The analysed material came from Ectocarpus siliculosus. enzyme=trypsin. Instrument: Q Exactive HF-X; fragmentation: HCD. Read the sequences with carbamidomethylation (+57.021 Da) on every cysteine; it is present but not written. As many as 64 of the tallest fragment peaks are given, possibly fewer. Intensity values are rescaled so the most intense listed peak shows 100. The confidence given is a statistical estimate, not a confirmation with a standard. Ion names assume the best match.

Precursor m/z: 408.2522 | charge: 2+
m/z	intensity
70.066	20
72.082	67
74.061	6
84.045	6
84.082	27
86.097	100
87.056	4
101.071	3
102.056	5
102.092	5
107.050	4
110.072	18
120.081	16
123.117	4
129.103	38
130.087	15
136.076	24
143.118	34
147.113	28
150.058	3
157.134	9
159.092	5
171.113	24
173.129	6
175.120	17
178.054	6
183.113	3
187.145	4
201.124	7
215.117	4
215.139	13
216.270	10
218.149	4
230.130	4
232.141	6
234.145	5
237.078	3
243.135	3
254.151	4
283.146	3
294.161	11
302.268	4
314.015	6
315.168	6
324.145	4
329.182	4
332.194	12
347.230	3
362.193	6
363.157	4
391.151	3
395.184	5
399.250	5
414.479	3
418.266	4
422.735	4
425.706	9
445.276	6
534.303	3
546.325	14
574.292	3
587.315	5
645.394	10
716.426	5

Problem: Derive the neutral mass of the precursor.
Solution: 814.490 Da, which is the difference m/z − 1.00728 multiplied by 2.

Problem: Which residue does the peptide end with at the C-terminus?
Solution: K = lysine.

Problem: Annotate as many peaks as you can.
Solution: 147.113 -> y1 +K | 218.149 -> y2 +A | 332.194 -> y3 +N | 445.276 -> y4 +I | 546.325 -> y5 +T | 645.394 -> y6 +V | 716.426 -> y7 +A | 171.113 -> b2 +VA | 129.103 -> y1-H2O | 130.087 -> y1-NH3 | 201.124 -> y2-NH3 | 315.168 -> y3-NH3 | 143.118 -> a2 | 399.250 -> prec-H2O^2 | 187.145 -> int TI-CO | 215.139 -> int TI | 329.182 -> int TIN | 72.082 -> immonium V | 74.061 -> immonium T | 84.082 -> immonium K-NH3 | 86.097 -> immonium L/I | 87.056 -> immonium N

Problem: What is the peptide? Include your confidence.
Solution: VAVTINAK
Confidence: 0.99
Not ruled out: none

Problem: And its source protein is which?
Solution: Glyceraldehyde-3-phosphate dehydrogenase (Esi_0090_0074, D8LTZ6), residues 78 to 85.

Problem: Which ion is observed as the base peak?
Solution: At m/z 86.097 the ion is immonium L/I, which denotes the immonium ion of leucine or isoleucine.

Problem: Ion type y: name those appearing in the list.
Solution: y1, y2, y3, y4, y5, y6 and y7.